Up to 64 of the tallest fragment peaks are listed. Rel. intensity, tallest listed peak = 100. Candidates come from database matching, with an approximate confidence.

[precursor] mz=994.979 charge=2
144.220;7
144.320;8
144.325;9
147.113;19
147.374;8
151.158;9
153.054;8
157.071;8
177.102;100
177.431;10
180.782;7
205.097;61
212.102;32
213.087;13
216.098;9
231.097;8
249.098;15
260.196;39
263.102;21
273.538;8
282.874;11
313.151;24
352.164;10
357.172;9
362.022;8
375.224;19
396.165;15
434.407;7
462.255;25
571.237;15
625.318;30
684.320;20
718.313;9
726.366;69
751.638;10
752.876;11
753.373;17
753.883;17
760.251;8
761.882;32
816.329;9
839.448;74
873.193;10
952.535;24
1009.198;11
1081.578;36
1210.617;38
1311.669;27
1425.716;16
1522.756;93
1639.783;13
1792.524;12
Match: GFFDPNTEEILTYSDLK
Chance of being right: 99%
Mods: none
Formula: C91H133N19O31
Cleavages seen: 15 of 16
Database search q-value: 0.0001
Protein match: Desmoplakin b (LOC115591463, A0A671W225)
Location: 4088-4104
Precursor neutral mass: 1987.943 Da
Order not fixed by the main ion series: G1-F2
Fragment annotation: 177.102 (a2); 1522.756 (y13); 839.448 (y7); 726.366 (y6); 205.097 (b2); 260.196 (y2); 1210.617 (y10); 1081.578 (y9); 212.102 (int. PN); 761.882 (y13 2+); 625.318 (y5); 1311.669 (y11); 462.255 (y4); 313.151 (int. PNT); 952.535 (y8); 263.102 (int. FD); 684.320 (int. PNTEEI); 147.113 (y1); 375.224 (y3); 753.373 (y13-NH3 2+); 1425.716 (y12); 571.237 (int. PNTEE); 213.087 (int. DP); 752.876 (y13-H2O 2+); 352.164 (b3); 216.098 (int. NT); 231.097 (int. TE)

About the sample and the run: The sample was taken from Sparus aurata. Conditions of this sample: material: skin mucus; treatment: hypoxia. Digestion was done with trypsin. Acquisition instrument: Q Exactive.